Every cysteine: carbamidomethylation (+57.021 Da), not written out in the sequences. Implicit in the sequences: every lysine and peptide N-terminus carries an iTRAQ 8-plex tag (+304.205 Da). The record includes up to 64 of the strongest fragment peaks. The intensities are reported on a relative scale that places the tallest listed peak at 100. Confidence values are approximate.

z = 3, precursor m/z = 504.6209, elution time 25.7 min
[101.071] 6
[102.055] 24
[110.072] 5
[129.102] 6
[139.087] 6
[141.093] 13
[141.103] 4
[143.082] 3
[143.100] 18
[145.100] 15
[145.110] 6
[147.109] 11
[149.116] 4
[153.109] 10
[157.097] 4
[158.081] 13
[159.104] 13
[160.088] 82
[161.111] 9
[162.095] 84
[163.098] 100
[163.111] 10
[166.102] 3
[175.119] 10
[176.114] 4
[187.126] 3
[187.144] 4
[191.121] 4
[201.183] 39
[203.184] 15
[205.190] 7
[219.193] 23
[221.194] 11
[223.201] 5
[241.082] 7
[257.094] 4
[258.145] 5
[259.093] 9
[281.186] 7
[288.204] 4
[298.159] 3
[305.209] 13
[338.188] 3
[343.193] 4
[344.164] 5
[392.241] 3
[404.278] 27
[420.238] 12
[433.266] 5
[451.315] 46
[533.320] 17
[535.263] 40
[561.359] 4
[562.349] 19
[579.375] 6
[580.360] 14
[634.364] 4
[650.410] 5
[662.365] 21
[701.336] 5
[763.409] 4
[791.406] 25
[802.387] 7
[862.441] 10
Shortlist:
  VEEEAAQK (99%)
PTMs: only the fixed ones
Calculated mass: 1510.8452 Da
Explained intensity: 25%
Backbone bonds with an ion: 7 of 7
Source protein: Myosin-9 (MYH9, P35579)
Order not shown by the fragments: none
Fragment ions: imm Q at 101.071, imm E at 102.055, cleaved tag at 305.209, b1 at 404.278, y1 at 451.315, b2 at 533.320, y2-H2O at 561.359, y2-NH3 at 562.349, y2 at 579.375, a3 at 634.364, y3 at 650.410, b3 at 662.365, a4 at 763.409, b4 at 791.406, b5 at 862.441

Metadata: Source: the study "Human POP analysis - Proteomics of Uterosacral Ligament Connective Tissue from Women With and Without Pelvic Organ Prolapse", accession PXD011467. The sample originates from Homo sapiens. Sample conditions: material: uterosacral ligament connective tissue. Digestion of the proteins employed trypsin. Data acquired on Q Exactive.